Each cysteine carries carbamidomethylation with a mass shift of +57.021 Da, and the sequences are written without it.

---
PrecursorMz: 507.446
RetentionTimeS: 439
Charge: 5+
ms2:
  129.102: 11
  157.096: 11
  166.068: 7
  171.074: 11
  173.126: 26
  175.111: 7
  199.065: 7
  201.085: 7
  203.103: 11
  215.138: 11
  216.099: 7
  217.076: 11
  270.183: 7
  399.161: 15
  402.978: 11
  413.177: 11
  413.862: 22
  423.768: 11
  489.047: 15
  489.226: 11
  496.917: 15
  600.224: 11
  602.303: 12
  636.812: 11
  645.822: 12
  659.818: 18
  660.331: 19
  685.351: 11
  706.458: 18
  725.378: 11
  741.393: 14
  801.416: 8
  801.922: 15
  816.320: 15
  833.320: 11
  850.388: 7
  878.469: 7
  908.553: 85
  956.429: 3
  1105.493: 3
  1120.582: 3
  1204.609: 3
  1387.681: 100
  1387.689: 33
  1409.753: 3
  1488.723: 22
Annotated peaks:
  1387.681 y13
  1488.723 y14
  496.917 y14^3+
  801.922 y15^2+ isotope
  741.393 y7
  602.303 y11^2+
  645.822 y12^2+
  413.177 int STSH
  600.224 b6-18
  636.812 y12-18^2+
  685.351 y13-18^2+
  833.320 b9
  801.416 y15^2+
  216.099 int SAG
  270.183 int GVL
  878.469 y8
Sequence: ESEANSSAGVLTPSTSHHGAHTVTR
Confidence in the match: 0.90
Competing matches: -
Cleavages seen: 8 of 24; Precursor neutral mass: 2532.194 Da; Residues the ladder does not order: E1-G9, T15-H17, G19-R25

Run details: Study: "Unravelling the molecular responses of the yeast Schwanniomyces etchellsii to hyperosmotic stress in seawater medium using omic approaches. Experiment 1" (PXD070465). Experimental condition: organism: Schwanniomyces etchellsii; strain: CECT 11406; material: yeast cells. Protein digestion was performed with trypsin. These spectra were measured on TripleTOF 6600+.